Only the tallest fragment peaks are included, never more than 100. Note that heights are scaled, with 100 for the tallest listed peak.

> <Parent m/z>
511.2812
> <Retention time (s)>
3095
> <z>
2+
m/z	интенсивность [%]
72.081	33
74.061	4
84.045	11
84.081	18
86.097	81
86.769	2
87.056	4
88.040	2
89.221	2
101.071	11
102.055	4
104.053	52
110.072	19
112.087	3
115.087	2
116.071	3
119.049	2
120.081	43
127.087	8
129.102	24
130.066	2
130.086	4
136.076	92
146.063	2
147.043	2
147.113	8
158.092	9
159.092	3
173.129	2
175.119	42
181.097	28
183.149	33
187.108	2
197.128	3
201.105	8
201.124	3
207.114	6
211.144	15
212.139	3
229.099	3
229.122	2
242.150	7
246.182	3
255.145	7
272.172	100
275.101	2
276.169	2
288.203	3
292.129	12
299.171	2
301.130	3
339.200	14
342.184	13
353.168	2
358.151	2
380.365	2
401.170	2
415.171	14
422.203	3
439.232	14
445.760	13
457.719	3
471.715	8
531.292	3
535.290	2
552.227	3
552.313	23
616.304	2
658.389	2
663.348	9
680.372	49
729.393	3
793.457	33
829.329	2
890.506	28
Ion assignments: 136.076: immonium Y; 86.097: immonium L/I; 104.053: immonium M; 680.372: y5; 175.119: y1; 183.149: internal PL-CO; 793.457: y6; 890.506: y7; 552.313: y4; 211.144: internal PL; 439.232: y3; 339.200: internal PLQ; 342.184: b3; 445.760: y7²⁺; 101.071: immonium Q; 84.045: immonium Q-NH3; 158.092: y1-NH3; 663.348: y5-NH3; 201.105: a2; 242.150: internal LQ; 74.061: immonium T; 422.203: y3-NH3; 229.099: b2; 112.087: immonium R-NH3; 276.169: y2; 535.290: y4-NH3
Shortlist:
  MPLQIYTR (0.99)
Mods: none; Calculated mass: 1020.5426 Da; Error: +5.1 ppm; Intensity explained: 58%; Backbone bonds with an ion: 7 of 7

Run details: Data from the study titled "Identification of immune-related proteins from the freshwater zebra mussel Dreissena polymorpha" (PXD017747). Origin (species): Dreissena polymorpha. Proteins were proteolysed with trypsin. Data were collected on Q Exactive HF.